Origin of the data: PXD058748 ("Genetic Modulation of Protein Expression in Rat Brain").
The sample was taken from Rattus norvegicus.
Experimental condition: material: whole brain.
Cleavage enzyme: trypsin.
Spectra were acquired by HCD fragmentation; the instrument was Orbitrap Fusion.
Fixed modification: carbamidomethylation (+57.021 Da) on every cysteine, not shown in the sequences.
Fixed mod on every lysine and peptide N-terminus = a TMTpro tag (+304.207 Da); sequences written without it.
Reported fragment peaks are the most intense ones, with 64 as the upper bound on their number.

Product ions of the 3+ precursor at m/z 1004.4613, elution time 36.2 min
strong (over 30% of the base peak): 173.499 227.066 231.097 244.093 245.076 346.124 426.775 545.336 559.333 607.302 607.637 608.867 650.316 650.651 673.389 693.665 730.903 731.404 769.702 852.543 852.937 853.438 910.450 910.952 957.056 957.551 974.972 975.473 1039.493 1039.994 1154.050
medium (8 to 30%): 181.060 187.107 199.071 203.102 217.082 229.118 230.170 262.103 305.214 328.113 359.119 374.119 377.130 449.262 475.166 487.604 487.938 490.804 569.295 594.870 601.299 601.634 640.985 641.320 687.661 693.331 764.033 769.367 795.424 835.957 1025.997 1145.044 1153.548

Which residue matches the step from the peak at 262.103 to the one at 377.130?
With a residue mass of 115.027, aspartate (D) matches the gap of 115.027.

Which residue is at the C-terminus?
Asparagine (N).

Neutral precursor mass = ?
3010.362 Da, i.e. (m/z − 1.00728) × 3.

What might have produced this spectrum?
1. KDQHVEDEDDEELDVTEDEN - secure

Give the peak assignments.
244.09,y2-H2O
245.08,y2-NH3
262.10,y2
305.21,intact tag
328.11,internal TED-H2O
346.12,internal TED
359.12,y3-H2O
374.12,internal EDE
377.13,y3
426.78,b2²⁺
475.17,internal TEDE
490.80,b3²⁺
559.33,b4²⁺
608.87,b5²⁺
673.39,b6²⁺
730.90,b7²⁺
731.40,b7²⁺+i
795.42,b8²⁺
852.54,b2
852.94,b9²⁺
853.44,b9²⁺+i
910.45,b10²⁺
910.95,b10²⁺+i
974.97,b11²⁺
975.47,b11²⁺+i
1039.49,b12²⁺
1039.99,b12²⁺+i
1145.04,b14-NH3²⁺
1153.55,b14²⁺

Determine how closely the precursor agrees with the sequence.
Expected m/z 1004.4626; deviation -1.3 ppm.